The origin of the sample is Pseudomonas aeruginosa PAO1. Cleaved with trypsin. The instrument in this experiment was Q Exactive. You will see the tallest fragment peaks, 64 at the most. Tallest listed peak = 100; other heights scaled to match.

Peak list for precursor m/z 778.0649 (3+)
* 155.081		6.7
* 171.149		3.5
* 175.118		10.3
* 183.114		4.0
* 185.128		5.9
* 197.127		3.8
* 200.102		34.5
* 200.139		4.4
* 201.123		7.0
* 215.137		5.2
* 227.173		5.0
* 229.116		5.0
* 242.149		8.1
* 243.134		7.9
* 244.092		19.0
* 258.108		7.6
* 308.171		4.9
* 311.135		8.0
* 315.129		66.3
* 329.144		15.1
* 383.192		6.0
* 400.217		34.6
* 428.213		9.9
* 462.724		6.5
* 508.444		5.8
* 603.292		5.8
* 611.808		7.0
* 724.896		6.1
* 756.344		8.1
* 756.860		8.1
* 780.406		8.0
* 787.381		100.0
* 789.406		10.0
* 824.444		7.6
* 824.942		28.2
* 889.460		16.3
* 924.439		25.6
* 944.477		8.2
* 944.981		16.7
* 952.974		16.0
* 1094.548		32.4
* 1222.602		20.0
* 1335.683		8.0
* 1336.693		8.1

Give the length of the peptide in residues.
It contains 23 residues.

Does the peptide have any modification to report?
No reportable modification.

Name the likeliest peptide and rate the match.
* AGADIQEAQLLQGLHPGSAGWGR, 0.99

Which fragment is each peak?
* 155.081 = internal PG
* 175.118 = y1
* 200.102 = b3
* 201.123 = internal DI-CO
* 227.173 = internal LL
* 229.116 = internal DI
* 242.149 = internal IQ
* 244.092 = internal GAD
* 258.108 = internal QE
* 308.171 = internal GLH
* 311.135 = internal QEA-H2O
* 315.129 = b4
* 329.144 = internal QEA
* 400.217 = a5
* 428.213 = b5
* 462.724 = y9^2+
* 603.292 = y12-NH3^2+
* 611.808 = y12^2+
* 724.896 = y14^2+
* 756.344 = b8
* 780.406 = y15-NH3^2+
* 787.381 = y8
* 824.444 = y16^2+
* 924.439 = y9
* 944.477 = y18-NH3^2+
* 944.981 = y18-NH3^2+ M+1
* 1094.548 = y11
* 1222.602 = y12
* 1335.683 = y13
* 1336.693 = y13 M+1